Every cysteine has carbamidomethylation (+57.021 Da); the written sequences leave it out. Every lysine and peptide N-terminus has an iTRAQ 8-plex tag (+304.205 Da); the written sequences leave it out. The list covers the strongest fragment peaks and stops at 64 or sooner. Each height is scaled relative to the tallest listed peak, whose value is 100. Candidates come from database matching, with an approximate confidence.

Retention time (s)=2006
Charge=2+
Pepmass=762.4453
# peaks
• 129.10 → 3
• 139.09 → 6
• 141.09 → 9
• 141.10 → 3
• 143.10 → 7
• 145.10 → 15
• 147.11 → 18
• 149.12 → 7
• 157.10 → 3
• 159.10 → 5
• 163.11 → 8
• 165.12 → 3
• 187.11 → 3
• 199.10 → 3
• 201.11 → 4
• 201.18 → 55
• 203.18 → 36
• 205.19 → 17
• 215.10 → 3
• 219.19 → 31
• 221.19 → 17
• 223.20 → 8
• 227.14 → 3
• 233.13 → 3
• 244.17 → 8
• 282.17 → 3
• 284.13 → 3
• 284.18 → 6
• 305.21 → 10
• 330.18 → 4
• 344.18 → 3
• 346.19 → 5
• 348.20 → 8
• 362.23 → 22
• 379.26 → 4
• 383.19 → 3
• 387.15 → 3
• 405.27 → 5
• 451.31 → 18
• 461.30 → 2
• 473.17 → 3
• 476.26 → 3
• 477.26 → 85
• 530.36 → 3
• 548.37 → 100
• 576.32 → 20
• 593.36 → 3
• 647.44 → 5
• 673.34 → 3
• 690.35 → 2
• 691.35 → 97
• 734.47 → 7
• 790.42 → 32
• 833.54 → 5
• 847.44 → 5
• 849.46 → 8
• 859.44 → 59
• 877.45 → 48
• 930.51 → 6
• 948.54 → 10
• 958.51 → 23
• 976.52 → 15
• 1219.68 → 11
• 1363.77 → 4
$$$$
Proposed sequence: GDVDVSVPK - 99%
Modifications: only the fixed ones; Elemental formula: C53[13C]14H114N16[15N]2O21; Theoretical neutral mass: 1522.8816 Da; Precursor mass error: -3.7 ppm; Intensity explained: 60%; Bonds covered: 8 of 8; Protein: AHNAK nucleoprotein (AHNAK, A0A452EQJ4); Order taken from the database: none
Fragment annotation:
187.11 int. VS
215.10 int. DV
305.21 intact tag
362.23 b1
451.31 y1
477.26 b2
530.36 y2-H2O
548.37 y2
576.32 b3
647.44 y3
673.34 b4-H2O
691.35 b4
734.47 y4
790.42 b5
833.54 y5
849.46 a6
859.44 b6-H2O
877.45 b6
958.51 b7-H2O
976.52 b7

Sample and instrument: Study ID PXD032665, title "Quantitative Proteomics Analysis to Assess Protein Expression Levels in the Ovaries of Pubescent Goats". Derived from Capra hircus. The study compares ovarian protein abundance between prepubertal and pubertal goats of an indigenous breed to find proteins linked to puberty onset. Left ovaries from three prepubertal and three pubertal goats were labelled with iTRAQ, pooled and analysed together by LC-MS/MS. Recorded for this sample: strain: Anhui white goat; material: ovary; itraq mix: prepubertal and pubertal ovaries. Protein digestion was performed with trypsin. Instrument used: Q Exactive HF.